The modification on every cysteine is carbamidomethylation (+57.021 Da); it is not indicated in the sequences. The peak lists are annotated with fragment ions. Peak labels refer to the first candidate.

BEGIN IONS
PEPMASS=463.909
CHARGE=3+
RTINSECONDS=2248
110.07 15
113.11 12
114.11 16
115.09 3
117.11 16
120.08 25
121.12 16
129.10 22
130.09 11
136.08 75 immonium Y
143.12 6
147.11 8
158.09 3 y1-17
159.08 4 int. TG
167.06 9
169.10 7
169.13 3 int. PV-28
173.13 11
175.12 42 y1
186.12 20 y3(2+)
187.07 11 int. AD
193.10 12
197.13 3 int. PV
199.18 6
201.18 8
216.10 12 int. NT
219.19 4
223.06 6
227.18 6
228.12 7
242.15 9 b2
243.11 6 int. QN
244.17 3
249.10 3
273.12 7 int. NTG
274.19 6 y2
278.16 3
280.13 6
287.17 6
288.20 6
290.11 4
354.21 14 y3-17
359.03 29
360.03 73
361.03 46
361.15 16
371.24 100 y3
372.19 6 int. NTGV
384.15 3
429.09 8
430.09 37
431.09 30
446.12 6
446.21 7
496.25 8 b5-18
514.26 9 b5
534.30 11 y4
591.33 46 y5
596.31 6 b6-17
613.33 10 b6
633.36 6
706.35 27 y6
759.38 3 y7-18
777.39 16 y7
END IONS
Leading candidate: LQNTGVADGYPVR
Confidence: 0.99
Mods: none; Matched intensity: 47%; Protein's organism: Homo sapiens; Observed mass: 1388.705 Da; Residues the ladder does not order: L1-Q2, N3-G5

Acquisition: The origin of the sample is Homo sapiens. Sample details: material: kidney tissue; method: LC-MS/MS, Q Exactive HF. Proteins were digested with trypsin. Ions fragmented via HCD.